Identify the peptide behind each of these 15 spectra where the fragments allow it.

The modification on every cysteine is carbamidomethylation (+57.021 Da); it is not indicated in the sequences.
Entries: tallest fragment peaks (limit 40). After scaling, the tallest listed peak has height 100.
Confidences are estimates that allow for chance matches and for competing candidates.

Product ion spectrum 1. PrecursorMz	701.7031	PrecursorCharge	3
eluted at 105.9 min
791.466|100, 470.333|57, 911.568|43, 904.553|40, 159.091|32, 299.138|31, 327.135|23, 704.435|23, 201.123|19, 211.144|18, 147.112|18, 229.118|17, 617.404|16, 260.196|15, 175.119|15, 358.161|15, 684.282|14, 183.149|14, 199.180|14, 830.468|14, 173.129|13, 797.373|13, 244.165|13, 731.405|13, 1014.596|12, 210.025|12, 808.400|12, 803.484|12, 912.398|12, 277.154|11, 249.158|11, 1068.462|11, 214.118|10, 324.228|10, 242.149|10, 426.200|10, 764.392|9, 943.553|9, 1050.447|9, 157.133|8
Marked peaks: 147.11 is y1 +K, 260.20 is y2 +L, 470.33 is y4 +PL, 617.40 is y5 +F, 704.44 is y6 +S, 791.47 is y7 +S, 904.55 is y8 +I, 327.14 is b2 +YY, 426.20 is b3 +V, 684.28 is b5 +EE, 797.37 is b6 +L, 912.40 is b7 +D, 1068.46 is b9-H2O, 299.14 is a2, 173.13 is internal SL-CO, 183.15 is internal PL-CO, 201.12 is internal SL, 211.14 is internal PL, 229.12 is internal VE, 324.23 is internal PLL, 358.16 is internal VEE
Best candidate: YYVEELDSSLISSFPLLK
How sure: 99%
Precursor mass error: +2.4 ppm

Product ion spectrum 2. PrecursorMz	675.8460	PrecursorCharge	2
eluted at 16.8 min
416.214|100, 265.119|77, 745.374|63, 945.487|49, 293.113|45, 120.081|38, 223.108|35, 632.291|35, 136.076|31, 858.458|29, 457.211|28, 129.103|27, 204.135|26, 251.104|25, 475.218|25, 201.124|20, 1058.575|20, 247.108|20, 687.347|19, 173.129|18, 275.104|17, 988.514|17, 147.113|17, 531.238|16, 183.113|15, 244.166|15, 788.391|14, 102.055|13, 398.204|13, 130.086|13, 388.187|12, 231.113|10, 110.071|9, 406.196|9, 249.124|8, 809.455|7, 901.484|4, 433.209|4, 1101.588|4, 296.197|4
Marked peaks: 147.11 is y1 +K, 204.14 is y2 +G, 416.21 is y4 +PD, 531.24 is y5 +D, 632.29 is y6 +T, 745.37 is y7 +L, 858.46 is y8 +I, 945.49 is y9 +S, 1058.58 is y10 +L, 293.11 is b2 +EY, 406.20 is b3 +L, 129.10 is y1-H2O, 130.09 is y1-NH3, 398.20 is y4-H2O, 275.10 is b2-H2O, 388.19 is b3-H2O, 475.22 is b4-H2O, 102.06 is a1, 265.12 is a2, 173.13 is internal LS-CO, 183.11 is internal LS-H2O, 201.12 is internal LS, 136.08 is imm(Y)
Best candidate: EYLSILTDPDGK
How sure: 99%
Precursor mass error: +4.4 ppm | Protein match: Apolipoprotein B-100 (APOB, P04114) | Taxon: Homo sapiens

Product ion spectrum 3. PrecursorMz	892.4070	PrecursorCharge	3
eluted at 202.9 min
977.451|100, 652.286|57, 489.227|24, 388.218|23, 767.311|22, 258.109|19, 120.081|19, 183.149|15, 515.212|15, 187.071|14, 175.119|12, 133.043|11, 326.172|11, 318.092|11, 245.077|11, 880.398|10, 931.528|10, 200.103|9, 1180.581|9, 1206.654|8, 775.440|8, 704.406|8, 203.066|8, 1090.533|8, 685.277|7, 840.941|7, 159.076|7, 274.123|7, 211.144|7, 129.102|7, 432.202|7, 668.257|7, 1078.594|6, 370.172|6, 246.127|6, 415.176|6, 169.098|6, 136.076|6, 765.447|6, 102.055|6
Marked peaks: 175.12 is y1 +R, 432.20 is y3 +PC, 489.23 is y4 +G, 652.29 is y5 +Y, 767.31 is y6 +D, 880.40 is y7 +L, 977.45 is y8 +P, 1090.53 is y9 +L, 187.07 is b2 +DA, 258.11 is b3 +A, 515.21 is b5 +QE, 415.18 is y3-NH3, 159.08 is a2, 183.15 is internal LP-CO, 200.10 is internal AQ, 211.14 is internal LP, 246.13 is internal IC-CO, 274.12 is internal IC, 326.17 is internal PLD, 102.06 is imm(E), 133.04 is imm(C(cam)), 136.08 is imm(Y)
Best candidate: DAAQEPTGN[Deamidated]NAEICLLPLDYGPCR
How sure: 45%
Other contenders: DAAQEPTGNN[Deamidated]AEICLLPLDYGPCR (confidence 45%)
Same sequence; the site is what is uncertain.
Protein match: Tissue factor pathway inhibitor 2 (TFPI2, P48307) | Taxon: Homo sapiens

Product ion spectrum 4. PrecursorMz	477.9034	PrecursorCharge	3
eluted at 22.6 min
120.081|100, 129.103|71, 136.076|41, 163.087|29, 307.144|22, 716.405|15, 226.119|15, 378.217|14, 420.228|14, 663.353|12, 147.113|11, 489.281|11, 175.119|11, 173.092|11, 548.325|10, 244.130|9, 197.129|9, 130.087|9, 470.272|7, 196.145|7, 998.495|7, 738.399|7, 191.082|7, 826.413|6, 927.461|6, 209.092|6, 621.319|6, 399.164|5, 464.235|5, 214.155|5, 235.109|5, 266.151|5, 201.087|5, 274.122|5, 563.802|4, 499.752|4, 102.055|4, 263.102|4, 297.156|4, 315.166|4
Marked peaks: 147.11 is y1 +K, 307.14 is y2 +C, 420.23 is y3 +L, 548.33 is y4 +K, 663.35 is y5 +D, 826.41 is y6 +Y, 927.46 is y7 +T, 464.24 is y7 2+, 998.50 is y8 +A, 499.75 is y8 2+, 563.80 is y9 2+ +K, 621.32 is y10 2+ +D, 191.08 is b1 +[Carbamyl]-F, 129.10 is y1-H2O, 130.09 is y1-NH3, 266.15 is y4-NH3 2+, 209.09 is b3-NH3 2+, 163.09 is a1, 173.09 is internal AT, 244.13 is internal DK, 274.12 is internal LC, 315.17 is internal DKA, 120.08 is imm(F), 136.08 is imm(Y)
Best candidate: [Carbamyl]-FDKATYDKLCK
How sure: 99%
Precursor mass error: +1.4 ppm | Protein match: Small ribosomal subunit protein eS25 (RPS25, P62851) | Taxon: Homo sapiens

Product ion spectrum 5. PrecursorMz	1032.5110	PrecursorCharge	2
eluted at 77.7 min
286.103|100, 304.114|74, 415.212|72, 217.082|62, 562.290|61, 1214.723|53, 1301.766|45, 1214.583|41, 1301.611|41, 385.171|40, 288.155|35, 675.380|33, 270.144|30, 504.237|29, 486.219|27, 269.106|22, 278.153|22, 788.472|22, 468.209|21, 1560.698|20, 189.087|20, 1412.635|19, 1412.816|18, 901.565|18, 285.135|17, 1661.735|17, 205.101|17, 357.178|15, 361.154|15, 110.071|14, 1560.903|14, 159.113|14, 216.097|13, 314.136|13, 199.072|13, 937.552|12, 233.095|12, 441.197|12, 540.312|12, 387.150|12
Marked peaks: 278.15 is y2 +MK, 415.21 is y3 +H, 217.08 is b2 +SE, 304.11 is b3 +S, 199.07 is b2-H2O, 286.10 is b3-H2O, 385.17 is b4-H2O, 486.22 is b5-H2O, 189.09 is a2, 205.10 is internal TM-CO, 216.10 is internal QS, 233.10 is internal TM, 269.11 is internal HM, 270.14 is internal SVT-H2O, 285.14 is internal FH, 288.16 is internal SVT, 314.14 is internal PTD, 361.15 is internal TMQ, 110.07 is imm(H)
Best candidate: SESVTMQSPTDILLFHMK
How sure: 90%
Precursor mass error: +0.3 ppm | Protein match: Collagen alpha-2(VI) chain (COL6A2, P12110) | Taxon: Homo sapiens

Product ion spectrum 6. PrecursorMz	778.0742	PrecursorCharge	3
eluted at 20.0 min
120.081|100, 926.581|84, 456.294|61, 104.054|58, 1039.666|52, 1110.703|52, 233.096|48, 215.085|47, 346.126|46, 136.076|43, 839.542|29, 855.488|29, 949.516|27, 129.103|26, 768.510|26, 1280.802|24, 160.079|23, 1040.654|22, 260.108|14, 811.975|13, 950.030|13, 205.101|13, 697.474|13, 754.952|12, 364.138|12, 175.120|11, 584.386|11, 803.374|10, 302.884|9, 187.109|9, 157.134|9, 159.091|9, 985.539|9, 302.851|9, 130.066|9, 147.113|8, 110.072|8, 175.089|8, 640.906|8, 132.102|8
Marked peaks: 175.12 is y1 +R, 456.29 is y4 +PAL, 584.39 is y5 +K, 697.47 is y6 +L, 768.51 is y7 +A, 839.54 is y8 +A, 926.58 is y9 +S, 1039.67 is y10 +I, 1110.70 is y11 +A, 1280.80 is y13 +GL, 640.91 is y13 2+, 754.95 is y15 2+ +PM, 811.98 is y17 2+ +GG, 855.49 is y18 2+ +S, 949.52 is y20 2+ +GM, 233.10 is b2 +MT, 364.14 is b3 +M, 215.09 is b2-H2O, 346.13 is b3-H2O, 205.10 is a2, 260.11 is internal MAG, 104.05 is imm(M)
Best candidate: MTMAGMSGGPMGLAISAALKPALR
How sure: 99%
Precursor mass error: +3.1 ppm | Protein match: Apolipoprotein F (APOF, Q13790) | Taxon: Homo sapiens

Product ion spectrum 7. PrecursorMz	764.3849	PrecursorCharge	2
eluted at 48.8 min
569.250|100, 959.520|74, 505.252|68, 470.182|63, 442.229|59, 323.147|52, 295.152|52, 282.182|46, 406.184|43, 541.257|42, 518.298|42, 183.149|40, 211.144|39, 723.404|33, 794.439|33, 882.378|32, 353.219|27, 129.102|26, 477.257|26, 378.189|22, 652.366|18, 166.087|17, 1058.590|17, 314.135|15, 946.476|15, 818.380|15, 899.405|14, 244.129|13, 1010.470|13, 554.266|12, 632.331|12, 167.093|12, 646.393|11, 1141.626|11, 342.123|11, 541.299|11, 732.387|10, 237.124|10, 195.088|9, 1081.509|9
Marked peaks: 166.09 is y1 +F, 237.12 is y2 +A, 518.30 is y5 +PLA, 646.39 is y6 +K, 959.52 is y9 +PTD, 1058.59 is y10 +V, 323.15 is b4, 470.18 is b5 +M[Oxidation], 569.25 is b6 +V, 882.38 is b9 +PTD, 1010.47 is b10 +K, 554.27 is b11 2+ +P, 1141.63 is y11-CH4SO, 406.18 is b5-CH4SO, 505.25 is b6-CH4SO, 818.38 is b9-CH4SO, 946.48 is b10-CH4SO, 295.15 is a4, 541.26 is a6, 732.39 is parent-CH4SO 2+, 282.18 is internal PLA, 314.14 is internal PTD, 342.12 is internal GHM[Oxidation], 353.22 is internal PLAA, 442.23 is internal PTDK, 652.37 is internal PTDKPL
Best candidate: GAGHM[Oxidation]VPTDKPLAAF
How sure: 99%
Precursor mass error: +0.1 ppm | Protein match: Lysosomal protective protein (CTSA, P10619) | Taxon: Homo sapiens

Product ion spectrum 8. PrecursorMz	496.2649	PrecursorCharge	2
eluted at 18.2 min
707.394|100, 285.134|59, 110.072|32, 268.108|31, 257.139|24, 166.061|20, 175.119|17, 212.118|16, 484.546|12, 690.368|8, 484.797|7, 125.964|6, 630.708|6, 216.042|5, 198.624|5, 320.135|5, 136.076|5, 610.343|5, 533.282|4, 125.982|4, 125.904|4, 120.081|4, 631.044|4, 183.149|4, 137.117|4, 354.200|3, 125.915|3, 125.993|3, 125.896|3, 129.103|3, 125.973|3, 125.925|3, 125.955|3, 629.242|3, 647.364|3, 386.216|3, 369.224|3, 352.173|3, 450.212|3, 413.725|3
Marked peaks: no ion series assigned
Best candidate: unassigned

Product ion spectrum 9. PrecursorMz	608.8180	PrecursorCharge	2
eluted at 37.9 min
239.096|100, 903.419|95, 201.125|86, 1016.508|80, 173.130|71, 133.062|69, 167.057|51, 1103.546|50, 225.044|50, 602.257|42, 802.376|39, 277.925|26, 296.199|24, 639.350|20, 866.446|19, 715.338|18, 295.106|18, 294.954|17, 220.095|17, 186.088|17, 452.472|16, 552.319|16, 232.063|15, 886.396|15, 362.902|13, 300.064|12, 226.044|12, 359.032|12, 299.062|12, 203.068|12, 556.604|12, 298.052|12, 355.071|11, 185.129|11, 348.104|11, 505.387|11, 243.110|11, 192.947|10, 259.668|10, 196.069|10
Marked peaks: 133.06 is y1 +N, 220.10 is y2 +S, 602.26 is y6, 715.34 is y7 +L, 802.38 is y8 +S, 903.42 is y9 +T, 1016.51 is y10 +L, 1103.55 is y11 +S, 201.13 is b2 +IS, 203.07 is y2-NH3, 886.40 is y9-NH3, 296.20 is b3-H2O, 173.13 is a2
Best candidate: ISLTSLHSASSN
How sure: 99%
Precursor mass error: +9.8 ppm | Protein match: SH3KBP1-binding protein 1 (SHKBP1, Q8TBC3) | Taxon: Homo sapiens

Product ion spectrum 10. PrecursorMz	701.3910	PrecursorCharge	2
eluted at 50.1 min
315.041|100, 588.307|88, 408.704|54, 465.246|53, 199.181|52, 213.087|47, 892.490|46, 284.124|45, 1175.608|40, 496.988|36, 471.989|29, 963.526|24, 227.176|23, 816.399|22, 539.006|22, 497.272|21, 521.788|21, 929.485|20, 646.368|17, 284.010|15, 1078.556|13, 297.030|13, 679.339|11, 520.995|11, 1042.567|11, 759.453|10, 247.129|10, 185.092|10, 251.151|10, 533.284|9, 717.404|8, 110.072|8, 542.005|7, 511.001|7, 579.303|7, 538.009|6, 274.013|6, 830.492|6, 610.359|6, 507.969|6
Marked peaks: 247.13 is y2 +LD, 497.27 is y4 +HI, 610.36 is y5 +L, 892.49 is y8 +PNA, 963.53 is y9 +A, 1078.56 is y10 +D, 1175.61 is y11 +P, 588.31 is y11 2+, 227.18 is b2 +LL, 1042.57 is b10, 521.79 is b10 2+, 579.30 is y11-H2O 2+, 199.18 is a2, 284.12 is internal PDA, 533.28 is internal PNALH, 646.37 is internal PNALHI, 110.07 is imm(H)
Best candidate: LLPDAPNALHILD
How sure: 99%
Precursor mass error: +0.8 ppm | Protein match: Phosphatidylinositol 4-phosphate 5-kinase-like protein 1 (PIP5KL1, Q5T9C9) | Taxon: Homo sapiens

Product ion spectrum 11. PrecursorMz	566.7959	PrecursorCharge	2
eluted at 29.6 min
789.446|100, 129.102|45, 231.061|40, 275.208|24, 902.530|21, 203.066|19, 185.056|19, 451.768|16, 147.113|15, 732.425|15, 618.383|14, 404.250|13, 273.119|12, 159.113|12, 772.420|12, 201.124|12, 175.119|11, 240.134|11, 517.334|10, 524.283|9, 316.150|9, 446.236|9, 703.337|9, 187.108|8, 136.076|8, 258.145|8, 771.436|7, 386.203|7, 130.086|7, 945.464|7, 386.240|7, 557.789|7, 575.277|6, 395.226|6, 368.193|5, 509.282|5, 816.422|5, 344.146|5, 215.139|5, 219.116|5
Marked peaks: 147.11 is y1 +K, 275.21 is y2 +K, 404.25 is y3 +E, 517.33 is y4 +L, 618.38 is y5 +T, 732.43 is y6 +N, 789.45 is y7 +G, 395.23 is y7 2+, 902.53 is y8 +L, 451.77 is y8 2+, 509.28 is y9 2+ +D, 231.06 is b2 +DD, 344.15 is b3 +L, 129.10 is y1-H2O, 130.09 is y1-NH3, 386.24 is y3-H2O, 771.44 is y7-H2O, 772.42 is y7-NH3, 203.07 is a2, 316.15 is a3, 557.79 is parent-H2O 2+, 215.14 is internal TL, 240.13 is internal EK-H2O, 258.15 is internal EK, 273.12 is internal GNT, 386.20 is internal LGNT
Best candidate: DDLGNTLEKK
How sure: 99%
Precursor mass error: +0.1 ppm

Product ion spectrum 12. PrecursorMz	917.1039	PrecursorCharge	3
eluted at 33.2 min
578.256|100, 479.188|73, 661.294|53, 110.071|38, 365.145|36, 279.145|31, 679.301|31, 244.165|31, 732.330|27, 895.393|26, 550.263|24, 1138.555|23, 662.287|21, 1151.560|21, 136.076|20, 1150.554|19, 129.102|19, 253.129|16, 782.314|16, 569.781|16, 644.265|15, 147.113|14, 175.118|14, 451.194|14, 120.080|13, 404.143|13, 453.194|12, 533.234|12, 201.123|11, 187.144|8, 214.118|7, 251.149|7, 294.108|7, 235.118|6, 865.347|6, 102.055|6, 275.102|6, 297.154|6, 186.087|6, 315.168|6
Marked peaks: 147.11 is y1 +K, 533.23 is b5, 662.29 is b6 +E, 129.10 is y1-H2O, 644.27 is b6-H2O, 102.06 is imm(E), 120.08 is imm(F)
Best candidate: [Acetyl]-AFNSAEGTNLFFKQQEESTRGAFK
How sure: 60%
Other contenders: TVYGGGCSEMLMAHAVTQLANRTPGK (confidence 5%)

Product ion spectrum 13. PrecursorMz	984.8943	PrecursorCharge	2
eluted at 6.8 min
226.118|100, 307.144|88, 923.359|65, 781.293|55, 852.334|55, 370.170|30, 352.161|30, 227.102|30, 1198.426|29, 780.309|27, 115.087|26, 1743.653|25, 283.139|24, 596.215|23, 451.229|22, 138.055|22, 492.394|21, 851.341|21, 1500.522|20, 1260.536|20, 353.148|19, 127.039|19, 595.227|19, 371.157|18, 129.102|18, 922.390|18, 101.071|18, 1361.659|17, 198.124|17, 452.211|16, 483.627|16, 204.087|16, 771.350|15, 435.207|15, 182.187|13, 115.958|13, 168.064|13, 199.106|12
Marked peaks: 307.14 is y2 +CK, 596.22 is y4 +CQ[Deamidated], 781.29 is y6 +GQ, 852.33 is y7 +A, 923.36 is y8 +A, 1198.43 is y10 +CD, 1500.52 is y13 +SSQ, 1743.65 is y16 +GSV, 226.12 is b2 +PQ, 283.14 is b3 +G, 370.17 is b4 +S, 771.35 is b8, 129.10 is y1-H2O, 352.16 is b4-H2O, 353.15 is b4-NH3, 451.23 is b5-H2O, 452.21 is b5-NH3, 198.12 is a2, 101.07 is imm(Q)
Best candidate: PQGSVSSQCDAAGQCQ[Deamidated]CK
How sure: 55%
Other contenders: PQGSVSSQCDAAGQ[Deamidated]CQCK (confidence 45%)
Same sequence; the site is what is uncertain.
Protein match: Basement membrane-specific heparan sulfate proteoglycan core protein (HSPG2, P98160) | Taxon: Homo sapiens

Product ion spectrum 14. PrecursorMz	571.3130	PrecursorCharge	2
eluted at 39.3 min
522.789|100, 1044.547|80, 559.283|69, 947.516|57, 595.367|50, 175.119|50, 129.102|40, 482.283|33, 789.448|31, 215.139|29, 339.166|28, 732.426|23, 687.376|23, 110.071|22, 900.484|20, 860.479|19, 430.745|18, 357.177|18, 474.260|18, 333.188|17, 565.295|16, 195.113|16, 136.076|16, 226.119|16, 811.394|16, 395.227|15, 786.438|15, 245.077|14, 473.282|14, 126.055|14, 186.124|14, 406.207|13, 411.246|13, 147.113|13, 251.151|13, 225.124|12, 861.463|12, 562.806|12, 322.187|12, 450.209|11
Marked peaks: 175.12 is y1 +R, 411.25 is y3 +HV, 482.28 is y4 +A, 595.37 is y5 +L, 732.43 is y6 +H, 789.45 is y7 +G, 395.23 is y7 2+, 860.48 is y8 +A, 430.75 is y8 2+, 947.52 is y9 +S, 474.26 is y9 2+, 522.79 is y10 2+ +P, 195.11 is b2 +PP, 562.81 is parent-NH3 2+, 251.15 is internal HL, 322.19 is internal HLA, 450.21 is internal PSAGH, 110.07 is imm(H)
Best candidate: PPSAGHLAHVR
How sure: 99%
Precursor mass error: -3.3 ppm | Protein match: KN motif and ankyrin repeat domain-containing protein 2 (KANK2, Q63ZY3) | Taxon: Homo sapiens

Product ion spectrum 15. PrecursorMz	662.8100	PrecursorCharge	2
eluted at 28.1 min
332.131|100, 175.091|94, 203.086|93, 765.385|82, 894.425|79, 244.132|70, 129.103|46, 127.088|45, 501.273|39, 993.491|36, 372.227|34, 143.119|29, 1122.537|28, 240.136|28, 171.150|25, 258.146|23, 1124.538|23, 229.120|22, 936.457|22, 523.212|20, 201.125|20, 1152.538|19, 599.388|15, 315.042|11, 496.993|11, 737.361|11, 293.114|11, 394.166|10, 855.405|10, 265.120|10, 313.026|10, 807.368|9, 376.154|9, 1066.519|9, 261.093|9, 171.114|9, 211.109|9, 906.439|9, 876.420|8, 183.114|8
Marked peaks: 244.13 is y2 +PQ, 372.23 is y3 +K, 501.27 is y4 +E, 765.39 is y6 +TY, 894.43 is y7 +E, 993.49 is y8 +V, 1122.54 is y9 +E, 203.09 is b2 +AM, 332.13 is b3 +E, 876.42 is y7-H2O, 175.09 is a2, 201.13 is internal EV-CO, 211.11 is internal EV-H2O, 229.12 is internal EV, 240.14 is internal EK-H2O, 258.15 is internal EK, 261.09 is internal ME, 265.12 is internal TY, 293.11 is internal YE, 376.15 is internal ETY-H2O, 394.17 is internal ETY
Best candidate: AMEVETYEKPQ
How sure: 90%
Precursor mass error: +2.9 ppm | Protein match: Radial spoke head 14 homolog (RSPH14, Q9UHP6) | Taxon: Homo sapiens

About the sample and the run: The sample was prepared from Homo sapiens. Peptides were fragmented with HCD.